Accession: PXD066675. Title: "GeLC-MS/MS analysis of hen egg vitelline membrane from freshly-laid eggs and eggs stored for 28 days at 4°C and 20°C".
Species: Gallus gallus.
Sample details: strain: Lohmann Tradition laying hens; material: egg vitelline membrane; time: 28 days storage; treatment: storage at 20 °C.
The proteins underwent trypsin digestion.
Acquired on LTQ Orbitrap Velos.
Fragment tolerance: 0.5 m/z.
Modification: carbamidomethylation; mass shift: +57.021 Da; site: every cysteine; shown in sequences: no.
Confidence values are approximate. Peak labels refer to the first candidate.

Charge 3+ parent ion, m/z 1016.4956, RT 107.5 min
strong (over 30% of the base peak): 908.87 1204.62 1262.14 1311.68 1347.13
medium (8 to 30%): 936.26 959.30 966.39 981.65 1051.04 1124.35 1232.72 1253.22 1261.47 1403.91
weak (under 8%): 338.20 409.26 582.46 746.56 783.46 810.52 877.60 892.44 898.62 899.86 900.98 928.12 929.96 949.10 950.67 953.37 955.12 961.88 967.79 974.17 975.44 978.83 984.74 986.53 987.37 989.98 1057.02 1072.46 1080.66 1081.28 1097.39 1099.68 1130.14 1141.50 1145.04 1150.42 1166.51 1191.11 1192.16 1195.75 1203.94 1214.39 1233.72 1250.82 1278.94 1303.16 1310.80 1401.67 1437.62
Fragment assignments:
- 810.52: y13(2+)
- 908.87: y15(2+)
- 966.39: y16(2+)
- 1080.66: y18(2+)
- 1124.35: y19(2+)
- 1261.47: y21(2+)
- 1347.13: y23(2+)
- 936.26: y24(3+)
- 1232.72: b11
- 338.20: b3-H2O
- 409.26: b4-H2O
- 783.46: b7-H2O
- 1233.72: b11 isotope
Match: EILAVDCSQTDPVQSQLREQFEDALR
Match probability: 90%
Competing matches: none in contention
PTMs: only the fixed ones | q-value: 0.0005 | Precursor neutral mass: 3046.465 Da